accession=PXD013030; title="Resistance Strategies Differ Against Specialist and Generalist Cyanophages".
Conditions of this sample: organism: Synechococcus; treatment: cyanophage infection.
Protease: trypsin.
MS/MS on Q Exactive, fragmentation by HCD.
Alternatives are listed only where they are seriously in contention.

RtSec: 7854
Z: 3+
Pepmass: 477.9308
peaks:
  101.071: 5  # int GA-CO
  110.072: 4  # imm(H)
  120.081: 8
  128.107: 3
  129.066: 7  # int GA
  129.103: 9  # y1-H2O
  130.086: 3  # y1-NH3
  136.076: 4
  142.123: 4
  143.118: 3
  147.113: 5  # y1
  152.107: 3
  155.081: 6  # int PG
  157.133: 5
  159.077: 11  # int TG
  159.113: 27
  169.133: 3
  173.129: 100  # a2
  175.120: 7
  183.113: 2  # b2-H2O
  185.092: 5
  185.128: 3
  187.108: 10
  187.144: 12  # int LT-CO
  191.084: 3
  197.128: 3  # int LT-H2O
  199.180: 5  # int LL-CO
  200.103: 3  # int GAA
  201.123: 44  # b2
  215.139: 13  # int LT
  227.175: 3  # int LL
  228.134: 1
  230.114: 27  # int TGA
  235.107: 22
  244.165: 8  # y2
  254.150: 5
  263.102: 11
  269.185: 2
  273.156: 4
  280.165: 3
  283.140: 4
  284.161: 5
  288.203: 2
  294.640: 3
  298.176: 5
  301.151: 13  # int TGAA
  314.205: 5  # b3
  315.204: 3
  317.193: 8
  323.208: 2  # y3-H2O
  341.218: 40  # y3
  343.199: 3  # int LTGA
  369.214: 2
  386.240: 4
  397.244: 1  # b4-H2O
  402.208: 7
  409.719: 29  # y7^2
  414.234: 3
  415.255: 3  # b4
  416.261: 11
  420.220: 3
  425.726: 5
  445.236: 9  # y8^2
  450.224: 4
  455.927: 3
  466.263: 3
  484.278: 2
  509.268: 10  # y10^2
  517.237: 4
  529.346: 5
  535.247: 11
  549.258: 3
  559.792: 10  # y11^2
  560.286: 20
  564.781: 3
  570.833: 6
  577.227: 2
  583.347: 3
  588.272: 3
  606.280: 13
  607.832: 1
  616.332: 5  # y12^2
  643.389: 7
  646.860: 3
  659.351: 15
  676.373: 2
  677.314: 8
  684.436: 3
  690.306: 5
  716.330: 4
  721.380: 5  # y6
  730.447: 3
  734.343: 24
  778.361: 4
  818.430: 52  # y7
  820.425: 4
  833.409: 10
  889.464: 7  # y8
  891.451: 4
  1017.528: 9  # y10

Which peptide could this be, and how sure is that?
SLLTGAAPGWHPPK
Estimated confidence: near certain

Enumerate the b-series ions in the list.
b2, b3 and b4.

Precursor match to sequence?
Expected m/z 477.9296; deviation +2.5 ppm.

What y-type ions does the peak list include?
y1, y2, y3, y6, y7, y8, y10, y11 and y12.

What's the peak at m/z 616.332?
m/z 616.332: y12^2, the last 12 residues (LTGAAPGWHPPK), charge 2+.